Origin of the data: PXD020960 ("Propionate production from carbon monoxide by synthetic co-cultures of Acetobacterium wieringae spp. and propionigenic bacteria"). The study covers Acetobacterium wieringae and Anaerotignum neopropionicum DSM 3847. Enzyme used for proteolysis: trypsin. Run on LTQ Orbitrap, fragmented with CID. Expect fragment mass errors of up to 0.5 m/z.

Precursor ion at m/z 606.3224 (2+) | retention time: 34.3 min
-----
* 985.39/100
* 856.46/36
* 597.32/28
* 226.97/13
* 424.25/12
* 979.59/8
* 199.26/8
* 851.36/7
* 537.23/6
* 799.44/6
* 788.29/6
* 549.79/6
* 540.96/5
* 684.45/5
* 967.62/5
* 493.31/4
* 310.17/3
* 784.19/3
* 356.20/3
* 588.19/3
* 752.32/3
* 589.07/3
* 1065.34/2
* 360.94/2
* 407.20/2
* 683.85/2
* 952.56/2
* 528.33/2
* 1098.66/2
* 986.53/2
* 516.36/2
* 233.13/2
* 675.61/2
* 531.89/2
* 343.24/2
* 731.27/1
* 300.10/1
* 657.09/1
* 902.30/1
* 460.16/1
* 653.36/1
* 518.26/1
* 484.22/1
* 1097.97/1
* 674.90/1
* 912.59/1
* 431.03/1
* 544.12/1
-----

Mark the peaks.
310.17 (y2 +YK), 424.25 (y3 +N), 537.23 (y4 +I), 684.45 (y5 +F), 799.44 (y6 +D), 856.46 (y7 +G), 985.39 (y8 +E), 493.31 (y8^2), 549.79 (y9^2 +L), 226.97 (b2 +LL), 356.20 (b3 +E), 788.29 (b7), 1065.34 (b9 +NY), 407.20 (y3-17), 967.62 (y8-18), 199.26 (a2), 597.32 (p-18^2), 986.53 (y8 isotope)

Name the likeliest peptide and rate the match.
LLEGDFINYK
Estimated confidence: confident, 99%

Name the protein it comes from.
Beta sliding clamp (dnaN, A0A1F2PK70, Acetobacterium wieringae), residues 236 to 245.